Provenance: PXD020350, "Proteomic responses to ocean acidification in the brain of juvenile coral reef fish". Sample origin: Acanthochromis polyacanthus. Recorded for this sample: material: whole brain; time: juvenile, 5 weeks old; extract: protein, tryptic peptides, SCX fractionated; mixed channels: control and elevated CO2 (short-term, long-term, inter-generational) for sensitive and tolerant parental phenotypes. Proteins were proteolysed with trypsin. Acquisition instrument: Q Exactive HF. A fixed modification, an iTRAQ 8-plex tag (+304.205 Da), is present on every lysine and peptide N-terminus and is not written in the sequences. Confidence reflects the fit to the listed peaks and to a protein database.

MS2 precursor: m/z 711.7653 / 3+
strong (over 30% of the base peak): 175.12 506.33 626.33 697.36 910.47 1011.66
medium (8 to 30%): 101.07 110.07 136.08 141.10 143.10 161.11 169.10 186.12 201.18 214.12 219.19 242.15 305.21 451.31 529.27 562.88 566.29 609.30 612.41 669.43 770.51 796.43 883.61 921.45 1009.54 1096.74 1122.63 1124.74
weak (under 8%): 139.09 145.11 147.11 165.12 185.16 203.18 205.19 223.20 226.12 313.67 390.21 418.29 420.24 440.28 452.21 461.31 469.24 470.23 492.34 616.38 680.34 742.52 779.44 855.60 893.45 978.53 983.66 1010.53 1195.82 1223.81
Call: RPLVLQLVNVAPPQER - near certain, 99%
PTMs: only the fixed ones; Chemical formula: C89[13C]7H165N28[15N]O25; Theoretical neutral mass: 2132.2737 Da; Intensity explained: 75%; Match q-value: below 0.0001; Order taken from the database: P2-V4, P13-E15
Ion assignments: 101.07 is imm Q, 141.10 is internal AP-CO, 169.10 is internal AP, 175.12 is y1, 186.12 is internal VN-CO, 214.12 is internal VN, 226.12 is internal PQ, 242.15 is internal LQ, 305.21 is whole tag, 313.67 is y5++, 390.21 is y7-NH3++, 452.21 is internal PPQE, 461.31 is b1, 506.33 is b6++, 529.27 is y4, 562.88 is b7++, 609.30 is y5-NH3, 612.41 is b8++, 626.33 is y5, 669.43 is b9++, 680.34 is y6-NH3, 697.36 is y6, 742.52 is a4, 770.51 is b4, 796.43 is y7, 855.60 is a5, 883.61 is b5, 893.45 is y8-NH3, 910.47 is y8, 983.66 is a6, 1009.54 is y9, 1011.66 is b6, 1096.74 is a7, 1122.63 is y10, 1124.74 is b7, 1195.82 is a8, 1223.81 is b8